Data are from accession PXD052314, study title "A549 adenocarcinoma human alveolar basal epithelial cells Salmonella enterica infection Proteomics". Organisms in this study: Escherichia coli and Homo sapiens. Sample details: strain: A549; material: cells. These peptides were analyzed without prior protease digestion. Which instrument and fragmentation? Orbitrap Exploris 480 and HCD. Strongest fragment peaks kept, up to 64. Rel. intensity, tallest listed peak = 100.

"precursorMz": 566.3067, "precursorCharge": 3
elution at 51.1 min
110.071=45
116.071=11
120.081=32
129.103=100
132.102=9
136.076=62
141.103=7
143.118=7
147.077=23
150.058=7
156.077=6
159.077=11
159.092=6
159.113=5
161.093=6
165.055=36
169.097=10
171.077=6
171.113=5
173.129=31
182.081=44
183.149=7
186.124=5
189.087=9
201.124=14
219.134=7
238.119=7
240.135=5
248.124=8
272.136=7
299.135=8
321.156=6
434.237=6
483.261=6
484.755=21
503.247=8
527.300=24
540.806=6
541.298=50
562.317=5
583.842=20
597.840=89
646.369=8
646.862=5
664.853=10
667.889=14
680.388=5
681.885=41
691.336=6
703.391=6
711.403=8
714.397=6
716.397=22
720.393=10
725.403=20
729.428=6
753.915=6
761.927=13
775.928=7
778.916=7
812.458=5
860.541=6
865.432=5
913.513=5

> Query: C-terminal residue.
Alanine, i.e. A.

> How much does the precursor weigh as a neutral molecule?
A neutral mass of 1695.898 Da follows from (m/z − 1.00728) × 3.

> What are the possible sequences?
RDGRGALQNIIPASTGA
Certainty: high
Other possibilities: -

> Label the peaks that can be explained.
y2 at 147.077 | b3-18^2+ at 156.077 | y3 at 248.124 | b2 at 272.136 | b9^2+ at 484.755 | y6 at 503.247 | b10^2+ at 541.298 | b11^2+ at 597.840 | b12^2+ at 646.369 | b13^2+ at 681.885 | y8-18 at 711.403 | b14-18^2+ at 716.397 | b14^2+ at 725.403 | b15^2+ at 775.928

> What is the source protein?
Glyceraldehyde-3-phosphate dehydrogenase (GAPDH, P04406, Homo sapiens), residues 197 to 213.

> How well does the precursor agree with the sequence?
The theoretical m/z is 566.3078, which gives an error of -2.0 ppm.

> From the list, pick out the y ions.
y2, y3 and y6.